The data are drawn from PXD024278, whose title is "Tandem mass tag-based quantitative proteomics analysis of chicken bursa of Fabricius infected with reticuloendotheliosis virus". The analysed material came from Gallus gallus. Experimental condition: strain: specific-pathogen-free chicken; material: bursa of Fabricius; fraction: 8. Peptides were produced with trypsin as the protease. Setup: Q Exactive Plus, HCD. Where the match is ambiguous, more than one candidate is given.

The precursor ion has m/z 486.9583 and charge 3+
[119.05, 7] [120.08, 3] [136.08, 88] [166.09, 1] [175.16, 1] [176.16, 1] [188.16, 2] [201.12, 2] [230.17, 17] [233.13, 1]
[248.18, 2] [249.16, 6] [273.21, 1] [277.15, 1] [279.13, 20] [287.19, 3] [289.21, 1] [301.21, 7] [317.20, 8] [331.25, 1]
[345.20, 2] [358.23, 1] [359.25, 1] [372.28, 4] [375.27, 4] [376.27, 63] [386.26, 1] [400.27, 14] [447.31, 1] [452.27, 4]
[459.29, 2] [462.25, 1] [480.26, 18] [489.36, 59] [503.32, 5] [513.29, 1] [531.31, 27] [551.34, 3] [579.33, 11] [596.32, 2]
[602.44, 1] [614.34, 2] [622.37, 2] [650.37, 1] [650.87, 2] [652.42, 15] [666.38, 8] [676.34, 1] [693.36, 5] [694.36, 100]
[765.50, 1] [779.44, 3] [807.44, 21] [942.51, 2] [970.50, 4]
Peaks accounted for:
136.08,Imm-Y
230.17,intact tag
249.16,int LY-CO
277.15,int LY
289.21,a1+
317.20,b1+
359.25,y1-NH3+
376.27,y1+
452.27,a2+
462.25,b2-H2O+
480.26,b2+
489.36,y2+
551.34,a3+
579.33,b3+
652.42,y3+
676.34,b4-H2O+
694.36,b4+
765.50,y4+
779.44,a5+
807.44,b5+
942.51,a6+
970.50,b6+
What it could be: {"(+229.16)-SYVDLYLK(+229.16)": "confident, 99%"}
Modified residues: a TMT 6/10/11-plex tag on the N-terminus and a TMT 6/10/11-plex tag on K8
Molecular formula: C64[13C]8H113N11[15N]2O18
Matched intensity: 75%
Backbone bonds with an ion: 7 of 7
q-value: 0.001
Species: Gallus gallus
Precursor neutral mass: 1457.853 Da
Residues whose order the peaks leave open: none